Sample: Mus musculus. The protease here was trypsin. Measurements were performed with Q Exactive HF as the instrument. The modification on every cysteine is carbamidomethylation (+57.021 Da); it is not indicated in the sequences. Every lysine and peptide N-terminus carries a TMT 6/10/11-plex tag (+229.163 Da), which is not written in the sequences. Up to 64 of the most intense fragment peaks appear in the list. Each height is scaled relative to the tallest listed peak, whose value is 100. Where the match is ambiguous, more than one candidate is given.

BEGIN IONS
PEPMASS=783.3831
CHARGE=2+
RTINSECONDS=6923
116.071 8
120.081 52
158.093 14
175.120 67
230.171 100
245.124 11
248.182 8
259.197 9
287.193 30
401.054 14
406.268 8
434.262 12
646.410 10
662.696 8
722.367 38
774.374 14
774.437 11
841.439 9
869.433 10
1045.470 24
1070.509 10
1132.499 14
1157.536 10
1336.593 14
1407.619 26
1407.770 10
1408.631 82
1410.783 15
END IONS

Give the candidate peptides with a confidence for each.
GFSSGGFSGGSFSR
Conf.: near certain

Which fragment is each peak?
120.081: imm F | 158.093: y1-NH3 | 175.120: y1 | 230.171: whole tag | 245.124: y2-NH3 | 259.197: a1 | 287.193: b1 | 406.268: a2 | 434.262: b2 | 722.367: b6 | 774.374: parent-H2O^2+ | 841.439: a7 | 869.433: b7 | 1045.470: y11 | 1070.509: b10 | 1132.499: y12 | 1157.536: b11